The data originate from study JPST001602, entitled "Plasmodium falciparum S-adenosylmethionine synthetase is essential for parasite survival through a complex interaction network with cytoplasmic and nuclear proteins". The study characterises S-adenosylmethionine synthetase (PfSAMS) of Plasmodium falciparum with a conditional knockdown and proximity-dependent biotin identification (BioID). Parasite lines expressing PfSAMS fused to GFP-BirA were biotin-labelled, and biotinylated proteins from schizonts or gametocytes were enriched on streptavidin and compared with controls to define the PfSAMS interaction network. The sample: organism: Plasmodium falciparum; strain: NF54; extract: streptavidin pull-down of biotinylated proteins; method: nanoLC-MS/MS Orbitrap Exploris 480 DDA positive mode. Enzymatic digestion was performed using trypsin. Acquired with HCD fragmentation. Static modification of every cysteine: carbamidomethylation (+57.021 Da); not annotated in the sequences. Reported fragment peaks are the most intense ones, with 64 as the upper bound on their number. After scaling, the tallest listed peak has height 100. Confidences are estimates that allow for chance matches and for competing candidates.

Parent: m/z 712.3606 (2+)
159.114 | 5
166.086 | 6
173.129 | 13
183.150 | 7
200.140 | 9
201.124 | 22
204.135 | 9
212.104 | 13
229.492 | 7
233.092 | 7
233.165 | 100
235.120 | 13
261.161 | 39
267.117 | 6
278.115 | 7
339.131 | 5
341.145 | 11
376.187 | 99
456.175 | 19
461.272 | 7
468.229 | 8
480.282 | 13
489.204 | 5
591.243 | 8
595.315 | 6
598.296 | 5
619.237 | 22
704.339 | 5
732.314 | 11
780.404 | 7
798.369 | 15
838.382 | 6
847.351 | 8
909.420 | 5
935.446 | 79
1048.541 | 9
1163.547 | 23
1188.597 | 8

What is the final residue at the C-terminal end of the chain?
K (lysine).

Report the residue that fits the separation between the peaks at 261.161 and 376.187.
Observed difference: 115.026. Matching residue: aspartate (D). Residue mass: 115.027.

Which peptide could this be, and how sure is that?
FIDIPNEDYIGK, probability 0.99

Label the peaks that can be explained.
204.135,y2
212.104,internal-PN
233.165,a2
261.161,b2
341.145,internal-PNE
376.187,b3
456.175,internal-PNED
468.229,y8^2+
480.282,y4
595.315,y5
619.237,internal-PNEDY
838.382,y7
935.446,y8
1048.541,y9
1163.547,y10

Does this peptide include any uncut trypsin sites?
No site was missed.

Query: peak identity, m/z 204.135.
The annotation at m/z 204.135 is y2, which stands for the last 2 residues (GK), charge 1+.